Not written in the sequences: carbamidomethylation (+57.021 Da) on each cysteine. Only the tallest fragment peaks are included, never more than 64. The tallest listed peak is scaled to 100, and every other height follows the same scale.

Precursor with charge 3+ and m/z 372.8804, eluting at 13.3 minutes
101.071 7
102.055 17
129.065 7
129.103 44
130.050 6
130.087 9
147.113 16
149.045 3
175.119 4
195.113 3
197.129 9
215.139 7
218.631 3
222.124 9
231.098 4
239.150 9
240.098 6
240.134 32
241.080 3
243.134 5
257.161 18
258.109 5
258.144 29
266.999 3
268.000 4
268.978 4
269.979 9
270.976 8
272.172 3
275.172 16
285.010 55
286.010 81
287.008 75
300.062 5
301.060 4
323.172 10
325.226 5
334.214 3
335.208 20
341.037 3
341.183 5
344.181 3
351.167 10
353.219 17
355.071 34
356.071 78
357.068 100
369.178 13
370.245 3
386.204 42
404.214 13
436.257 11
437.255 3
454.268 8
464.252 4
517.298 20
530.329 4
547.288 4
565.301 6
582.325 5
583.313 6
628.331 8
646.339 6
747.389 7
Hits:
  QKLTELEQK - 0.99
Modified residues: none; Chemical formula: C48H85N13O17; Share of listed intensity explained: 35%; Bonds covered: 7 of 8; From protein: Ubiquinone biosynthesis accessory factor UbiK (ubiK, Q9KVI3); Observed mass: 1115.619 Da
Annotation: 129.103 is y1-H2O+ | 386.204 is y3-H2O+ | 240.134 is b2-NH3+ | 258.144 is y2-NH3+ | 517.298 is y4+ | 257.161 is b2+ | 102.055 is Imm-E | 353.219 is b3-NH3+ | 275.172 is y2+ | 147.113 is y1+ | 404.214 is y3+ | 239.150 is b2-H2O+ | 130.087 is y1-NH3+ | 454.268 is b4-NH3+ | 628.331 is y5-H2O+ | 101.071 is a1+ | 747.389 is y6+ | 583.313 is b5-NH3+ | 646.339 is y5+ | 582.325 is b5-H2O+ | 344.181 is internal-LTE | 370.245 is b3+

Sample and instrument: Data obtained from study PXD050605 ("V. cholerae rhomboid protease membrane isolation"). The sample originates from Vibrio cholerae O1 biovar El Tor str. N16961. Experimental condition: strain: N16961; material: membrane fraction; fraction: gel band 10. The protease here was trypsin. The experiment used Orbitrap Fusion Lumos as its mass spectrometer.